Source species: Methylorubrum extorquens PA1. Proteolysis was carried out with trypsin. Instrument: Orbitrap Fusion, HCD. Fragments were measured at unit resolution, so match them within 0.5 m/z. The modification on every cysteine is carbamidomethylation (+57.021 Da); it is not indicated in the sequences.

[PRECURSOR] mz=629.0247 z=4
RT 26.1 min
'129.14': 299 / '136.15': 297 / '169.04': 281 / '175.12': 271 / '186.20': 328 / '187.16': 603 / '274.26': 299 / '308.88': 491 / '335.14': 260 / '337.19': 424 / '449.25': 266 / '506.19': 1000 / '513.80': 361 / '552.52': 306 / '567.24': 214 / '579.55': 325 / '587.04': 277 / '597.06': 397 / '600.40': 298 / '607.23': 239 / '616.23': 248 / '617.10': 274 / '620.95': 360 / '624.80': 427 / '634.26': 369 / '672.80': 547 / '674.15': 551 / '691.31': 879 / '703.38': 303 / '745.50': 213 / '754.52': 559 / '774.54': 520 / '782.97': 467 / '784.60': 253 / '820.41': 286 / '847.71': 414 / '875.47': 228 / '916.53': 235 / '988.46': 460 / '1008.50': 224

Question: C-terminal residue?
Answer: R, that is, arginine.

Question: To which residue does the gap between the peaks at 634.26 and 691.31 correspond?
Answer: The gap equals 57.05 and corresponds to glycine (G), which has a residue mass of 57.02.

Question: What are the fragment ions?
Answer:
y(1) +R	175.12
y(2) +C	335.14
y(3) +N	449.25
y(4) +G	506.19
y(5) +Q	634.26
y(6) +G	691.31
b(8)	988.46
b(11)++ +KDI	672.80
b(12)++ +Y	754.52
b(13)++ +G	782.97
b(14)++ +E	847.71
b(5)-H2O	567.24
b(10)-H2O++	607.23
b(10)++ or y(5)-H2O	616.23
b(12)-H2O++ or b(6)	745.50
y(7) or y(14)++	820.41
precursor-H2O++++	624.80
immonium Y	136.15

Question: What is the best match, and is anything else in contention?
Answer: ELRDACENKDIYGEEGQGNCR
Certainty: 0.99